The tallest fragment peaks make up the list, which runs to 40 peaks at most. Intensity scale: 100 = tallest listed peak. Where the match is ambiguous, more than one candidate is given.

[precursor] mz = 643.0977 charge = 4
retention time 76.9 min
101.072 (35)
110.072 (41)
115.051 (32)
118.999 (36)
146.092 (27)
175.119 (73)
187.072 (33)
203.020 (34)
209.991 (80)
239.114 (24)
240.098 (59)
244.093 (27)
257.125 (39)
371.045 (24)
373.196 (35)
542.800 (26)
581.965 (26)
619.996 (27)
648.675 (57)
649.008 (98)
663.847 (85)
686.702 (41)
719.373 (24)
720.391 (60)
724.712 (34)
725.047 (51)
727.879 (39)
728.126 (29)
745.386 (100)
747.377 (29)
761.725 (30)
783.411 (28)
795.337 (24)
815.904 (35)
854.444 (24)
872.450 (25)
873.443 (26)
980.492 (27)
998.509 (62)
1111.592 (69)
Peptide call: GVIQDLSILHQHVQQQPAQHHR (probable, 90%)
PTMs: none | Formula: C111H177N39O32 | Precursor mass error: +7.6 ppm | Share of listed intensity explained: 40%
Identified fragments: 745.386 (y6), 649.008 (y16 3+ M+1), 175.119 (y1), 648.675 (y16 3+), 725.047 (y18 3+ M+1), 110.072 (immonium H), 373.196 (y6 2+), 101.072 (immonium Q), 815.904 (y13 2+), 724.712 (y18 3+), 747.377 (y12 2+), 581.965 (y14 3+), 873.443 (y7), 872.450 (y14 2+)

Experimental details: The specimen is from Homo sapiens. Conditions of this sample: strain: U2OS; material: cells; method: Q Exactive HF. The experiment used HCD for fragmentation.